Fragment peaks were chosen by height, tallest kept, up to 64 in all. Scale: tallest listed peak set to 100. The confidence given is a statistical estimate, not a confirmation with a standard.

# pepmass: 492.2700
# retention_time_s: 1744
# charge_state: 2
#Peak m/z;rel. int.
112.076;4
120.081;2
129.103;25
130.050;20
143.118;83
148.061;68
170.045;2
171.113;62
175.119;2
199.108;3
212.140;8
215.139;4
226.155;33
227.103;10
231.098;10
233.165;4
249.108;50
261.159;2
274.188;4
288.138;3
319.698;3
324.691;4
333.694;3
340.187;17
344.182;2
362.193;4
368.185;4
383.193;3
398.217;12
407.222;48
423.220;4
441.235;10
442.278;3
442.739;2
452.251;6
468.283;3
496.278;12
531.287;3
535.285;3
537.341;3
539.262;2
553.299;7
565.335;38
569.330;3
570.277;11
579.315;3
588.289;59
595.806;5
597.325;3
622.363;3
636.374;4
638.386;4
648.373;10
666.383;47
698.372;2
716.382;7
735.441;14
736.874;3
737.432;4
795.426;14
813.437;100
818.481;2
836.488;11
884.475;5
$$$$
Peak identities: y1 = 148.061 | y2 = 249.108 | y3 = 362.193 | y5 = 588.289 | y6 = 716.382 | y7 = 813.437 | y7(2+) = 407.222 | y8 = 884.475 | y8(2+) = 442.739 | b2 = 171.113 | b7 = 735.441 | b8 = 836.488 | y1-18 = 130.050 | y2-18 = 231.098 | y3-18 = 344.182 | y5-18 = 570.277 | y6-18 = 698.372 | y7-18 = 795.426 | y7-18(2+) = 398.217 | b8-18 = 818.481 | a2 = 143.118 | internal PE-28 = 199.108 | internal LT = 215.139 | internal PK = 226.155 | internal PE = 227.103 | internal PEL = 340.187 | internal PELT = 441.235 | internal PKPE = 452.251 | internal KPEL = 468.283 | internal PKPEL = 565.335 | internal PKPELT = 666.383
Proposed peptides:
1. VAPKPELTE 0.90
PTMs: none
Formula: C44H74N10O15
Calculated mass: 982.5335 Da
Error: -8.2 ppm
Cleavages seen: 7 of 8

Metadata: The sample material stems from Homo sapiens. Fragmentation technique: HCD.